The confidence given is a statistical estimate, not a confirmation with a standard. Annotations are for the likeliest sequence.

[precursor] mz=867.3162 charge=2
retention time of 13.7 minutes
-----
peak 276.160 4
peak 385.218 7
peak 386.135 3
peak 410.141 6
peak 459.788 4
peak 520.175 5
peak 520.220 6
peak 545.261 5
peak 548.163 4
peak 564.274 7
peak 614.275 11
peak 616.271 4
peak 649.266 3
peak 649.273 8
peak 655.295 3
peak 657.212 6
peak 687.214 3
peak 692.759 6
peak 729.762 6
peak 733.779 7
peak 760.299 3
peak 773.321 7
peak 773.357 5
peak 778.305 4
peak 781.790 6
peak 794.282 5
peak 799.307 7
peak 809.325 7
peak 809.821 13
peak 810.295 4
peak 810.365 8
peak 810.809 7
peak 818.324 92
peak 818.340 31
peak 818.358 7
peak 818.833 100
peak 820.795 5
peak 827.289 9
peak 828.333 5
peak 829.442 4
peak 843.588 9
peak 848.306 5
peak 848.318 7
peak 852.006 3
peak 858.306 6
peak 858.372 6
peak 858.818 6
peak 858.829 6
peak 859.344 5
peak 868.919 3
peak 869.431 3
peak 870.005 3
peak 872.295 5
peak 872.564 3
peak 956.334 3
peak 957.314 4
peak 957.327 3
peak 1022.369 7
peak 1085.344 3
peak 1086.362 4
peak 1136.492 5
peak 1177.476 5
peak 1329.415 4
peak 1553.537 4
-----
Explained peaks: 276.160 -> y2 | 520.220 -> y4 | 649.266 -> y5 | 778.305 -> y6 | 1022.369 -> y8 | 385.218 -> b3 | 827.289 -> b6 | 956.334 -> b7 | 1085.344 -> b8 | 1329.415 -> b10 | 760.299 -> y6-H2O | 614.275 -> b5-H3PO4 | 818.324 -> precursor-H3PO4 2+ | 858.306 -> precursor-H2O 2+ | 858.818 -> precursor-NH3 2+ | 818.833 -> precursor-H3PO4 2+ isotope
Top candidate: DRIC(+57.02)S(+79.97)DEEEDEEK (99%)
Modifications: carbamidomethylation on C4 and phosphorylation on S5; Formula: C63H101N18O35PS; Calculated monoisotopic mass: 1732.6135 Da; Mass error: +2.5 ppm; Intensity explained: 49%; Protein match: Ubinuclein-1 (UBN1, Q9NPG3)

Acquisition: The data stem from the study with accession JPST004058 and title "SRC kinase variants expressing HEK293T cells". This sample is of Homo sapiens origin. Sample details: strain: HEK293T; material: cell lysate; extract: TiO2 phosphopeptide enrichment. Digestion was done with trypsin.